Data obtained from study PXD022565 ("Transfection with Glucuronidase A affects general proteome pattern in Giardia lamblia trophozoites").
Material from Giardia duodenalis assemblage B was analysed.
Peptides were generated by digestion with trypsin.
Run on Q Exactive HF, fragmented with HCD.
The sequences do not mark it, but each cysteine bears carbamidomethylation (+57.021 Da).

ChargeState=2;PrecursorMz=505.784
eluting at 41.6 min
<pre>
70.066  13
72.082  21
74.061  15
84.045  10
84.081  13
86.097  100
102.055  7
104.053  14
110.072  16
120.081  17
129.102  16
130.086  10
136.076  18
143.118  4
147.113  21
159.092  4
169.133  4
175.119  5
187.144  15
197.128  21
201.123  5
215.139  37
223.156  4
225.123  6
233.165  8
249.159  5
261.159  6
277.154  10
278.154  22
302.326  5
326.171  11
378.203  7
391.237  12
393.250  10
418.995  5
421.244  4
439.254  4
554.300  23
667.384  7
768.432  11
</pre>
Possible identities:
1. ELTLYLMK (very strong)
Mods: none
Chemical formula: C47H79N9O13S
Theoretical neutral mass: 1009.5518 Da
Matched intensity: 69%
Backbone bonds with an ion: 6 of 7
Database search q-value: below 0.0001
Protein: Putative FYVE zinc finger protein (QR46_1299, A0A132NXC6)
Residues whose order the peaks leave open: E1-L2
Annotation: 86.097 immonium L/I; 215.139 a2+; 554.300 y4+; 278.154 y2+; 147.113 y1+; 136.076 immonium Y; 129.102 y1-H2O+; 74.061 immonium T; 104.053 immonium M; 84.081 immonium K-NH3; 391.237 y3+; 326.171 b3-H2O+; 768.432 y6+; 277.154 internal LY; 84.045 immonium E-H2O; 130.086 y1-NH3+; 378.203 internal TLY; 667.384 y5+; 102.055 a1+; 225.123 b2-H2O+; 249.159 internal LY-CO; 439.254 b4-H2O+